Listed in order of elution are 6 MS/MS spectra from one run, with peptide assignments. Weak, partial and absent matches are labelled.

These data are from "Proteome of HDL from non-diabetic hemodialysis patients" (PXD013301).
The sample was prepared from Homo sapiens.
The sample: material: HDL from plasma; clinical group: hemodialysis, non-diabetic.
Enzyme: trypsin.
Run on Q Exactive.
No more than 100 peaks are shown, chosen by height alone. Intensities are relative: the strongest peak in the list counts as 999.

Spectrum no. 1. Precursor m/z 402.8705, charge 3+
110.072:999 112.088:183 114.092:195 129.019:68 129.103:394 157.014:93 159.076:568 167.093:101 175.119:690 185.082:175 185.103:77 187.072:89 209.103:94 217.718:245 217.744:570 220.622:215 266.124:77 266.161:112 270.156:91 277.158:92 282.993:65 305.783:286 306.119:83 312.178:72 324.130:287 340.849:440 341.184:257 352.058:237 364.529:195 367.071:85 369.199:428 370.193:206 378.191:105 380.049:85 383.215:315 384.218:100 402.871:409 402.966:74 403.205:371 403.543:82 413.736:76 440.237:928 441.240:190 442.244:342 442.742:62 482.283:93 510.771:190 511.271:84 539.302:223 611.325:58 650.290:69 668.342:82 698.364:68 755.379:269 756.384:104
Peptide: DAHKSEVAH[Carbamidomethyl]R (prob. 0.90)
What each peak is: y1 +R = 175.119; y2 +H[Carbamidomethyl] = 369.199; y2^2+ = 185.103; y3 +A = 440.237; y3^2+ = 220.622; y4 +V = 539.302; y4^2+ = 270.156; y5 +E = 668.342; y6 +S = 755.379; y6^2+ = 378.191; y7^2+ +K = 442.244; y8^2+ +H = 510.771; y8^3+ = 340.849; y9^3+ +A = 364.529; b2 +DA = 187.072; b3 +H = 324.130; b6-18 = 650.290; a2 = 159.076; parent^3+ = 402.871; int. AH = 209.103; int. AH[Carbamidomethyl] = 266.124; int. HK = 266.161; imm(H) = 110.072; imm(R-17) = 112.088; y8^3+ M+1 = 341.184; parent^3+ M+1 = 403.205; parent^3+ M+2 = 403.543; y3 M+1 = 441.240; y7^2+ M+1 = 442.742; y8^2+ M+1 = 511.271; y6 M+1 = 756.384

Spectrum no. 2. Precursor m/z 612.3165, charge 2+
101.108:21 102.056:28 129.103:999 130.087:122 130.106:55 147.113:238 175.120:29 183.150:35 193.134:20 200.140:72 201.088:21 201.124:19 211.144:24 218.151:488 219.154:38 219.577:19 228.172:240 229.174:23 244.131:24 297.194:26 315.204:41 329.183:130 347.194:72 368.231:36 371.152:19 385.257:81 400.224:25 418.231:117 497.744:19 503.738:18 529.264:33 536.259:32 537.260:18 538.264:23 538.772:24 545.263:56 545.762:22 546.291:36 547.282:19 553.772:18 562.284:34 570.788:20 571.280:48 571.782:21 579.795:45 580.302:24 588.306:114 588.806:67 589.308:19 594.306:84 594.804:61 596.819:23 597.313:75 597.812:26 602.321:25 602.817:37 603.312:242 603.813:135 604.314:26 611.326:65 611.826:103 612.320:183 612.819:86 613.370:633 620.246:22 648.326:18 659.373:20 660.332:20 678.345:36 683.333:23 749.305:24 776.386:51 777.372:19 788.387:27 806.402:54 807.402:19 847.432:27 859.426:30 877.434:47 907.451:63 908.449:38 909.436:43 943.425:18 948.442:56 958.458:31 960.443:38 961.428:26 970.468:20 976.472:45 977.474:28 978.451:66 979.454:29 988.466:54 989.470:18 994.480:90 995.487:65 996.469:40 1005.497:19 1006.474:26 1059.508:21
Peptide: VKSPELQAEAK + an aluminium ion in place of three protons (+23.958 Da) (site open) (prob. 0.90)
What each peak is: y1 +K = 147.113; y2 +A = 218.151; y3 +E = 347.194; y4 +A = 418.231; y5 +Q = 546.291; y6 +L = 659.373; y8 +PE[Cation:Al] = 909.436; y9 +S = 996.469; b2 +VK = 228.172; b3 +S = 315.204; b6 +PE[Cation:Al]L = 678.345; b7 +Q = 806.402; b8 +A = 877.434; b9 +E = 1006.474; y1-18 = 129.103; y1-17 = 130.087; y2-18 = 200.140; y2-17 = 201.124; y3-18 = 329.183; y4-18 = 400.224; y5-17 = 529.264; y9-18 = 978.451; y10-18^2+ = 553.772; b2-17 = 211.144; b3-18 = 297.194; b6-18 = 660.332; b7-18 = 788.387; b8-18 = 859.426; b9-18 = 988.466; b10-18 = 1059.508; parent-18^2+ = 603.312; parent^2+ = 612.320; int. AE = 201.088; imm(K) = 101.108; imm(E) = 102.056; y1-18 M+1 = 130.106; y2 M+1 = 219.154; b2 M+1 = 229.174; parent-18^2+ M+1 = 603.813; parent-18^2+ M+2 = 604.314; parent^2+ M+1 = 612.819; b7 M+1 = 807.402; y9-18 M+1 = 979.454; b9-18 M+1 = 989.470

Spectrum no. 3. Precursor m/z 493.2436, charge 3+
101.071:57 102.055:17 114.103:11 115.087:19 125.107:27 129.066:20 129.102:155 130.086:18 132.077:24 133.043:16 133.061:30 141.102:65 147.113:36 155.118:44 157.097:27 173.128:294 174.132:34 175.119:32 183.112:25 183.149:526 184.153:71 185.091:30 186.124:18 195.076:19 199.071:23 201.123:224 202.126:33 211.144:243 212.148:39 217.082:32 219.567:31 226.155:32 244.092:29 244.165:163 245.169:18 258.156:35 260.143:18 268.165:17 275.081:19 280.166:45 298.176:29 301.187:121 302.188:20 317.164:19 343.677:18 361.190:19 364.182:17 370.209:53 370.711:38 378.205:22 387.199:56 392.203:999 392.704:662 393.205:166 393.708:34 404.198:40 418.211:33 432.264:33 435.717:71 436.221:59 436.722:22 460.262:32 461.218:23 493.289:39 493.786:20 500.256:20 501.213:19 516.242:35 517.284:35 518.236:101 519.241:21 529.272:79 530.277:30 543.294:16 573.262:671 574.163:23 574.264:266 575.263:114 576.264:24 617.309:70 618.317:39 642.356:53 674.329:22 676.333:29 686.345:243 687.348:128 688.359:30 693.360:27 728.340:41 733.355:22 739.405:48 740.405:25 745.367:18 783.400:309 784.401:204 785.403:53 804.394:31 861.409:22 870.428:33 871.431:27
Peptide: [Carbamidomethyl]-KMTVTDQVNC[Carbamidomethyl]PK (prob. 0.20) / K[Carbamidomethyl]MTVTDQVNC[Carbamidomethyl]PK (prob. 0.10) / KMTVTD[Carbamidomethyl]QVNC[Carbamidomethyl]PK (prob. 0.05)
What each peak is (top candidate): y1 +K = 147.113; y2 +P = 244.165; y3 +C[Carbamidomethyl] = 404.198; y4 +N = 518.236; y5 +V = 617.309; y6 +Q = 745.367; b1 +[Carbamidomethyl]-K = 186.124; b2 +M = 317.164; b3 +T = 418.211; b4 +V = 517.284; b6 +TD = 733.355; b7 +Q = 861.409; y1-18 = 129.102; y1-17 = 130.086; y2-18 = 226.155; y4-17 = 501.213; y6-17 = 728.340; b4-17 = 500.256; imm(Q) = 101.071; imm(C(cam)) = 133.043; y2 M+1 = 245.169; y4 M+1 = 519.241; y5 M+1 = 618.317

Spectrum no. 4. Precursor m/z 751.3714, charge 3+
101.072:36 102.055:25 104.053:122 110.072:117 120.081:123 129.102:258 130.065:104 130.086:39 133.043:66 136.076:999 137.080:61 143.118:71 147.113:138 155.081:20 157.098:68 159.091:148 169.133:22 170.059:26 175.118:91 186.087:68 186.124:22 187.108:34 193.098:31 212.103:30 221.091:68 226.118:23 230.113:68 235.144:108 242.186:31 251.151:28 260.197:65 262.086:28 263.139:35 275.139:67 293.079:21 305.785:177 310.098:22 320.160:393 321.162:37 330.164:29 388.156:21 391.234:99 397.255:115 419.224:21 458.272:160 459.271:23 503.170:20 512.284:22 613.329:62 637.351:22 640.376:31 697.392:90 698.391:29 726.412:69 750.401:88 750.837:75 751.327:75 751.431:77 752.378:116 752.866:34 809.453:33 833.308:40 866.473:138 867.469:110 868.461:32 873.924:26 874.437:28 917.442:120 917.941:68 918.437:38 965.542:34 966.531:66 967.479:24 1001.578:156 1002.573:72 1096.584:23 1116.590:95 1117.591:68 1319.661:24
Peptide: VGYVSGWGQSDN[Deamidated]FKLTDHLK (prob. 0.95)
What each peak is: y1 +K = 147.113; y2 +L = 260.197; y3 +H = 397.255; y4 +D = 512.284; y5 +T = 613.329; y6 +L = 726.412; y8 +FK = 1001.578; y15^2+ = 873.924; y16^2+ +S = 917.442; b2 +VG = 157.098; b3 +Y = 320.160; b4 +V = 419.224; y1-17 = 130.086; y2-18 = 242.186; a2 = 129.102; a4 = 391.234; int. GQ = 186.087; int. VS = 187.108; int. GY-28 = 193.098; int. GY = 221.091; int. YV-28 = 235.144; int. HL = 251.151; int. YV = 263.139; int. LTD = 330.164; imm(Q) = 101.072; imm(H) = 110.072; imm(F) = 120.081; imm(Y) = 136.076; imm(W) = 159.091; imm(Y) M+1 = 137.080; b3 M+1 = 321.162; y16^2+ M+1 = 917.941; y16^2+ M+2 = 918.437; y8 M+1 = 1002.573

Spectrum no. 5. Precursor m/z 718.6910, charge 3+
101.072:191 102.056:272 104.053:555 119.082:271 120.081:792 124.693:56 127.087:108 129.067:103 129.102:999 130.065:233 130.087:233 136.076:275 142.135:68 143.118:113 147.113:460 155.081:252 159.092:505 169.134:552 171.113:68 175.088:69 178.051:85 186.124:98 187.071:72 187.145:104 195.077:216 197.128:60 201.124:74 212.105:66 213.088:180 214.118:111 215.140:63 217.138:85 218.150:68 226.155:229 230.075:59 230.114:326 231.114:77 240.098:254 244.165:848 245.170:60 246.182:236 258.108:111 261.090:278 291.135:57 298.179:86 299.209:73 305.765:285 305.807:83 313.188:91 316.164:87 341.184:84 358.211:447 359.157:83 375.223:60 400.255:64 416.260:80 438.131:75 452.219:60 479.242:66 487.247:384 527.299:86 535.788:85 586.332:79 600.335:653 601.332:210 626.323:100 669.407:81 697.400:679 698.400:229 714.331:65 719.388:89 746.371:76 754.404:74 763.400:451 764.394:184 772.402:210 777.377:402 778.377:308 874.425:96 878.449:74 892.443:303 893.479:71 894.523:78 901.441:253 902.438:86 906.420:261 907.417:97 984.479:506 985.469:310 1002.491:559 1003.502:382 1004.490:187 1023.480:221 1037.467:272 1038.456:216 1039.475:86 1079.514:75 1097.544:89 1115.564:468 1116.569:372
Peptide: KGITWGEETLM[Oxidation]EYLENPK (prob. 0.90)
What each peak is: y1 +K = 147.113; y2 +P = 244.165; y3 +N = 358.211; y4 +E = 487.247; y5 +L = 600.335; y6 +Y = 763.400; y7 +E = 892.443; y8 +M[Oxidation] = 1039.475; b2 +KG = 186.124; b3 +I = 299.209; b4 +T = 400.255; b5 +W = 586.332; b7 +GE = 772.402; b8 +E = 901.441; b9 +T = 1002.491; b10 +L = 1115.564; y1-18 = 129.102; y1-17 = 130.087; y2-18 = 226.155; y3-17 = 341.184; y6-17 = 746.371; y7-18 = 874.425; b6-17 = 626.323; b9-18 = 984.479; b9-17 = 985.469; int. GI-28 = 143.118; int. GI = 171.113; int. GE = 187.071; int. IT-28 = 187.145; int. IT-18 = 197.128; int. NP = 212.105; int. IT = 215.140; imm(E) = 102.056; imm(M) = 104.053; imm(Y) = 136.076; imm(W) = 159.092; y2 M+1 = 245.170; b8 M+1 = 902.438; b9 M+1 = 1003.502; b10 M+1 = 1116.569

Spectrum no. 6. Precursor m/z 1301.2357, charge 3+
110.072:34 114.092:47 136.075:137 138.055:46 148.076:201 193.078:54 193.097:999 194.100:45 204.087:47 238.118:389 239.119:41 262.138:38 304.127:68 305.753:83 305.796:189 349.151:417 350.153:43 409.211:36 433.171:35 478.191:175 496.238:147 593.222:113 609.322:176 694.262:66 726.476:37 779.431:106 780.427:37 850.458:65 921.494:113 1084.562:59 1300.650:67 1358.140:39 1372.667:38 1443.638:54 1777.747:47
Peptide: [Carbamidomethyl]-YQEDTC[Carbamidomethyl]YGDAGSAFAVHDLEEDTWYAAGILSFDK (prob. 0.40)
What each peak is: y2 +DK = 262.138; y3 +F = 409.211; y4 +S = 496.238; y5 +L = 609.322; y7 +GI = 779.431; y8 +A = 850.458; y9 +A = 921.494; y10 +Y = 1084.562; b2 +[Carbamidomethyl]-YQ = 349.151; b3 +E = 478.191; b4 +D = 593.222; b5 +T = 694.262; a1 = 193.097; imm(H) = 110.072; imm(Y) = 136.075; a1 M+1 = 194.100; b2 M+1 = 350.153; y7 M+1 = 780.427